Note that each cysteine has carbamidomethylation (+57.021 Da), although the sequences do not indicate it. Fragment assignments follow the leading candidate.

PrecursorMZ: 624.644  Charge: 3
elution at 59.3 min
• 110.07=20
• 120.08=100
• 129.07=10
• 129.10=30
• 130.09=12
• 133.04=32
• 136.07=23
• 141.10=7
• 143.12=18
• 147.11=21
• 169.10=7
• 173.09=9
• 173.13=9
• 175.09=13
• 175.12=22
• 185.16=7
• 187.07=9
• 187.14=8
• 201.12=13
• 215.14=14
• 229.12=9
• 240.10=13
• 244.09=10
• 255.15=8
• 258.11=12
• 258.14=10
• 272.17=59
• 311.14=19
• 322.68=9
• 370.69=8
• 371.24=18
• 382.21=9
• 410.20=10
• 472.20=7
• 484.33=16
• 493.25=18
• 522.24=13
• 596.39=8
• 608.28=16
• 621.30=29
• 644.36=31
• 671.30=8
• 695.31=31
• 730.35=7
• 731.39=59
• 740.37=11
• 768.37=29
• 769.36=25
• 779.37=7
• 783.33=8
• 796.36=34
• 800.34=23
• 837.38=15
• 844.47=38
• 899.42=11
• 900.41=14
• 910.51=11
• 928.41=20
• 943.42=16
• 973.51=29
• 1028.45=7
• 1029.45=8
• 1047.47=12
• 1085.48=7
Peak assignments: 133.04 (imm. C(cam)), 175.12 (y1), 240.10 (b2-H2O), 244.09 (int. EGG), 255.15 (y2-NH3), 258.11 (b2), 272.17 (y2), 311.14 (b3-H2O), 322.68 (y5(2+)), 371.24 (y3), 410.20 (b4-H2O), 484.33 (y4), 644.36 (y5), 671.30 (b7), 731.39 (y6), 783.33 (b8-NH3), 800.34 (b8), 844.47 (y7), 899.42 (b9), 973.51 (y8), 1028.45 (b10), 1029.45 (b10 13C)
Proposed peptide: EQAVEGGEVELSCLVPR
Certainty: 99%
Other contenders: n/a
Modifications: only the fixed ones
Formula: C78H130N22O29S
Share of listed intensity explained: 39%

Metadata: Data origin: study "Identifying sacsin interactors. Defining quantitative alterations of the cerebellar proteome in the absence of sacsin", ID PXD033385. The study covers Homo sapiens and Mus musculus. Cleaved with trypsin. Fragment ions were generated by HCD.